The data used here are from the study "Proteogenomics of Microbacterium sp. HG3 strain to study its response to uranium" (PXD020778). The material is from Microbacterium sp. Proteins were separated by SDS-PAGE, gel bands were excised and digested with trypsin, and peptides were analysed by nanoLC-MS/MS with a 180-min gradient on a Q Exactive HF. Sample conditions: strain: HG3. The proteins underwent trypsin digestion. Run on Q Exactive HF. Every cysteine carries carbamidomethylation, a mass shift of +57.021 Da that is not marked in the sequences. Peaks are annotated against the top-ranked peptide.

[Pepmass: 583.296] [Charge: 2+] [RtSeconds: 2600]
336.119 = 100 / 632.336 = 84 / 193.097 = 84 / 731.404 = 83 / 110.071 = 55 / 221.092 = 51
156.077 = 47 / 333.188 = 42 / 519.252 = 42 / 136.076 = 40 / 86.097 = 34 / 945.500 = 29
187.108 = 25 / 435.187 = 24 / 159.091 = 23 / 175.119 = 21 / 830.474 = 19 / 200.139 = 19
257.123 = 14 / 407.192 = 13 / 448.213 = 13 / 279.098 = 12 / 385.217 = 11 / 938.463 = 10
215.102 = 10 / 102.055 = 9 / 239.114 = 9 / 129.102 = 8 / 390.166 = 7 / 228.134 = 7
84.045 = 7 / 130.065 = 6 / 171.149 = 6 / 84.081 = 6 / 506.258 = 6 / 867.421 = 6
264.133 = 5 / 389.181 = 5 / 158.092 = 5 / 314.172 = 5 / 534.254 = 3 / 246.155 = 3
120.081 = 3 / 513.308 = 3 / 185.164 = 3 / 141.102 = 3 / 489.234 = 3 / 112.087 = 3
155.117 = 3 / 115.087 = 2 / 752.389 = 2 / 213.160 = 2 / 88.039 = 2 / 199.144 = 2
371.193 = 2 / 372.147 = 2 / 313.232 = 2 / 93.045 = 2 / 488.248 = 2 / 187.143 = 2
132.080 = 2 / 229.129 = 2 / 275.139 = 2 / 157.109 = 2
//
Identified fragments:
- 175.119: y(1)
- 246.155: y(2)
- 333.188: y(3)
- 448.213: y(4)
- 519.252: y(5)
- 632.336: y(6)
- 731.404: y(7)
- 830.474: y(8)
- 945.500: y(9)
- 221.092: b(2)
- 336.119: b(3)
- 435.187: b(4)
- 534.254: b(5)
- 157.109: y(1)-H2O
- 158.092: y(1)-NH3
- 229.129: y(2)-NH3
- 193.097: a(2)
- 407.192: a(4)
- 506.258: a(5)
- 171.149: internal-VV-CO
- 185.164: internal-VI-CO
- 187.108: internal-DV-CO
- 199.144: internal-VV
- 213.160: internal-VI
- 215.102: internal-DV
- 279.098: internal-YD
- 314.172: internal-DVV
- 86.097: imm. L/I
- 88.039: imm. D
- 112.087: imm. R-NH3
- 136.076: imm. Y
Plausible peptides: {"GYDVVIADSAR": "99%"}
PTMs: none
Calculated monoisotopic mass: 1164.5775 Da
Intensity explained: 73%
Cleavages seen: 9 of 10
Neutral mass: 1164.577 Da
Residues the ladder does not order: G1-Y2